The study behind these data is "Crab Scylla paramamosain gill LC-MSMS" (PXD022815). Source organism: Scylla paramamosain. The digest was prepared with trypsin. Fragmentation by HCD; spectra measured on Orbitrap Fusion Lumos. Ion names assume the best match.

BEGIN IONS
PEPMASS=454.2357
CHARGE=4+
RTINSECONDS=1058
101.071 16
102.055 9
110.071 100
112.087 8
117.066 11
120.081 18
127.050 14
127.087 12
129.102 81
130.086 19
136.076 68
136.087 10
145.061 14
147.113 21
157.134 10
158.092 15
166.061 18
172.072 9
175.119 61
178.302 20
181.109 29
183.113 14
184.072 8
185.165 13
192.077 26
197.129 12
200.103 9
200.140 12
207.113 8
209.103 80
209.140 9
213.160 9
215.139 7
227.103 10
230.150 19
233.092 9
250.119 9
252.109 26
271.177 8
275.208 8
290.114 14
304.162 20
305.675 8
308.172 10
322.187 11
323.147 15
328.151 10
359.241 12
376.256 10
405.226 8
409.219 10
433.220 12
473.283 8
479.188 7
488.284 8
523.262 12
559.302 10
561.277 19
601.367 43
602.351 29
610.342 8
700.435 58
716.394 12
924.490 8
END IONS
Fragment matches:
imm. Q 101.07
imm. E 102.06
imm. H 110.07
a2 117.07
b2-H2O 127.05
y1-H2O 129.10
y1-NH3 130.09
imm. Y 136.08
b2 145.06
y1 147.11
b3-H2O 184.07
y2 275.21
internal IAH 322.19
internal AHN 323.15
internal PET 328.15
y3 376.26
b5 479.19
y5 602.35
y6 716.39
y8 924.49
Peptide matches:
1) GSGNYAQVIAHNPETKK, near certain
Modifications: none
Elemental formula: C78H124N24O26
Calculated mass: 1812.9119 Da
Explained intensity: 38%
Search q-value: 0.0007
From protein: Large ribosomal subunit protein uL2 (O3P69_019233, A0AAW0SVU7)
Observed mass: 1812.914 Da